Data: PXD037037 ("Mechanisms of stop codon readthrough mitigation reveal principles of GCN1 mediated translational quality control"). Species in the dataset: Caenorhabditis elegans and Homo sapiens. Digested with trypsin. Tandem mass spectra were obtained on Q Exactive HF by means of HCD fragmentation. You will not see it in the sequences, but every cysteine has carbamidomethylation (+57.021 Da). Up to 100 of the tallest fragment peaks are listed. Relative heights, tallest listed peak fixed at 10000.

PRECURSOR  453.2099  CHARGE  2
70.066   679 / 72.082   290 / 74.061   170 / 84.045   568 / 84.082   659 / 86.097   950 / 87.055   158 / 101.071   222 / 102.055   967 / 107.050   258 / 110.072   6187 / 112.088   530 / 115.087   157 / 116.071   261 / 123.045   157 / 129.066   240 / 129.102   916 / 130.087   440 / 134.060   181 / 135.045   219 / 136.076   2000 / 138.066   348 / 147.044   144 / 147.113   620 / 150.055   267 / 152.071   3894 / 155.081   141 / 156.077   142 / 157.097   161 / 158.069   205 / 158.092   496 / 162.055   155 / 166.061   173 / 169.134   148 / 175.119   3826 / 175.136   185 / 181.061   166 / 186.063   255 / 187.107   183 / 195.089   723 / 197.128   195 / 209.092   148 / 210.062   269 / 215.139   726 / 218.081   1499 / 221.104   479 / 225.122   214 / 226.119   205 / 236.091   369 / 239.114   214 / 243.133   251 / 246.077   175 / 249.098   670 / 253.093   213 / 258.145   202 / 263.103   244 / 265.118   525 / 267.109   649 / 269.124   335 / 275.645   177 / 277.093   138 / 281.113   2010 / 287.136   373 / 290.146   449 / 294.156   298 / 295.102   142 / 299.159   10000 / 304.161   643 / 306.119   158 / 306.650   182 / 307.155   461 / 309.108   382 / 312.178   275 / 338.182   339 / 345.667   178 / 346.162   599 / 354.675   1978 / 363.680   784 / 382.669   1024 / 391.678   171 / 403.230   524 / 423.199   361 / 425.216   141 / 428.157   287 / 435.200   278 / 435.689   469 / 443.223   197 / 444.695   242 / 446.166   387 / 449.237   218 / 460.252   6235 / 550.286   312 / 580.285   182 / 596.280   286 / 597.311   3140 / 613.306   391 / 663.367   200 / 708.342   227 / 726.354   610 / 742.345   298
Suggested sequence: none found
Measured neutral mass: 904.405 Da